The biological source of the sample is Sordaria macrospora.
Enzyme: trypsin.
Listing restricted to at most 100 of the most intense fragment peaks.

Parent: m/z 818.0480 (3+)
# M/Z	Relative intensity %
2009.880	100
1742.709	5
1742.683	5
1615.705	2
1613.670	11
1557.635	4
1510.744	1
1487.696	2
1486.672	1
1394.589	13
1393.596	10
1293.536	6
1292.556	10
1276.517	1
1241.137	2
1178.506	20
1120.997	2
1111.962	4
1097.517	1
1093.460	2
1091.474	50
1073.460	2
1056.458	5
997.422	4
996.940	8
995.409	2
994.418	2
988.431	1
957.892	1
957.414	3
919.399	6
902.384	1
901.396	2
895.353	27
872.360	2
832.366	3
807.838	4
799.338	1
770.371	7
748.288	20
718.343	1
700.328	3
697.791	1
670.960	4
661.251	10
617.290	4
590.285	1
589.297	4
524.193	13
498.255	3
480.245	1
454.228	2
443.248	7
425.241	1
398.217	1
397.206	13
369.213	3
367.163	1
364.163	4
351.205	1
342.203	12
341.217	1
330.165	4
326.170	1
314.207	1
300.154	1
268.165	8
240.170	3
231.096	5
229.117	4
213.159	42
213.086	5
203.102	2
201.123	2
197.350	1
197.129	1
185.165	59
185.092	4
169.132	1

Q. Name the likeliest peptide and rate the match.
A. IVETPGLEGYTNSPVFSHC[+57.0215]GC[+57.0215]K (0.99)

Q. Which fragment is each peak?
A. y18+ = 2009.880, a2+ = 185.165, y9+ = 1091.474, b2+ = 213.159, y7+ = 895.353, y10+ = 1178.506, y6+ = 748.288, int(PGLE) = 397.206, y12+ isotope = 1394.589, y4+ = 524.193, b3+ = 342.203, y14+ = 1613.670, y12+ = 1393.596, y5+ = 661.251, y11+ = 1292.556, y18-NH3++ = 996.940, int(PGL) = 268.165, b4+ = 443.248, y16-H2O++ = 919.399, int(ET-H2O) = 213.086, int(ET) = 231.096, y15+ = 1742.709, int(VE) = 229.117, int(VET) = 330.165, y3+ = 364.163, y20-NH3++ = 1111.962, int(PGLEGY) = 617.290, int(SP) = 185.092, int(TPGL) = 369.213, y9-H2O+ = 1073.460, int(PGLEG) = 454.228, y8+ = 994.418, int(ET-CO) = 203.102, int(VE-CO) = 201.123, a3+ = 314.207, b4-H2O+ = 425.241, int(PV) = 197.129, int(GLE) = 300.154, int(PV-CO) = 169.132

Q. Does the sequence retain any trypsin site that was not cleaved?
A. No missed sites.

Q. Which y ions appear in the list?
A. y3, y4, y5, y6, y7, y8, y9, y10, y11, y12, y14, y15 and y18.